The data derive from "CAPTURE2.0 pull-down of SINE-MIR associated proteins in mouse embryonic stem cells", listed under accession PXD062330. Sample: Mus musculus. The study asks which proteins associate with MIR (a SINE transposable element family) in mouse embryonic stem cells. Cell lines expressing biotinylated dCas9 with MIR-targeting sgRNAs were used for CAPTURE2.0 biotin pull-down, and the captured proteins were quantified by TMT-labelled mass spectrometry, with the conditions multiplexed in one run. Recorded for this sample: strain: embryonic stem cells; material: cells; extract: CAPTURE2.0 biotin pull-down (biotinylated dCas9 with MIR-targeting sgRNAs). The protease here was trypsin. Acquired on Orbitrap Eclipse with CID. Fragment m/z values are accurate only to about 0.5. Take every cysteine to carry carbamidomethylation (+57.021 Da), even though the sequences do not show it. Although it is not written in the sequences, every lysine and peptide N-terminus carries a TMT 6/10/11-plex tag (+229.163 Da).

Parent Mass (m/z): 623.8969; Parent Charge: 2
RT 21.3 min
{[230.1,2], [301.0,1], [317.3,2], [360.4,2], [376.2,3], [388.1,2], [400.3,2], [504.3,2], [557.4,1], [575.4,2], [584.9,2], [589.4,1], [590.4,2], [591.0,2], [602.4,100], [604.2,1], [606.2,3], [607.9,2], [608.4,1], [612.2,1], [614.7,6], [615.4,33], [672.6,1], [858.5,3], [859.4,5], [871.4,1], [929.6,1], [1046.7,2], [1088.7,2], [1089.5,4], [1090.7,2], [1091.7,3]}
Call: ASLDRVK, probability 70%; alternatively SAILQEK, probability 5%
Labelled peaks (first sequence):
- y1, 376.2
- b2, 388.1
- precursor-18(2+), 614.7
- y5, 859.4